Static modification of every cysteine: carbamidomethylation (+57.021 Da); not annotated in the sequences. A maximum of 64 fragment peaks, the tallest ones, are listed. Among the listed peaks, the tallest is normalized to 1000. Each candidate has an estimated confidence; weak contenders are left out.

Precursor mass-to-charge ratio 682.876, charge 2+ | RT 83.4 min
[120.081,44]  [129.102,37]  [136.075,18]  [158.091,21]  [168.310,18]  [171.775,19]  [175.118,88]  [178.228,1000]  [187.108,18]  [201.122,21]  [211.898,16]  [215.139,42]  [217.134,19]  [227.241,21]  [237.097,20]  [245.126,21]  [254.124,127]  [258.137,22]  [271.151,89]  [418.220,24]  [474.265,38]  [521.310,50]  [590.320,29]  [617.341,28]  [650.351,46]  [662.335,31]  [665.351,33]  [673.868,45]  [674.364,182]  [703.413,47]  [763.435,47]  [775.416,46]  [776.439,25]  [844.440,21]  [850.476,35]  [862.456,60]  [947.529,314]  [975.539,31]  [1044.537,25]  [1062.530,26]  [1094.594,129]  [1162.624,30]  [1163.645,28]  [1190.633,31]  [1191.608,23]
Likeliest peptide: NRFPFLSLSQR
How sure: confident
Lower-ranked matches: n/a
PTMs: none; Molecular formula: C62H97N19O16; Calculated mass: 1363.7361 Da; Intensity explained: 49%; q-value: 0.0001; Order not shown by the fragments: N1-R2, S9-Q10
Ion assignments: 175.118: y1+; 590.320: y5+; 703.413: y6+; 850.476: y7+; 947.529: y8+; 474.265: y8++; 1094.594: y9+; 271.151: b2+; 418.220: b3+; 662.335: b5+; 775.416: b6+; 862.456: b7+; 975.539: b8+; 1190.633: b10+; 158.091: y1-NH3+; 617.341: y10-NH3++; 254.124: b2-NH3+; 844.440: b7-H2O+; 673.868: precursor-H2O++; 674.364: precursor-NH3++; 201.122: int. LS; 217.134: int. FP-CO; 245.126: int. FP; 120.081: imm F

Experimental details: Sample source (organism): Arabidopsis thaliana. Sample details: strain: Col-0; method: IP-MS, 140 min gradient, Orbitrap. Proteolysis was carried out with trypsin. Fragmented by HCD.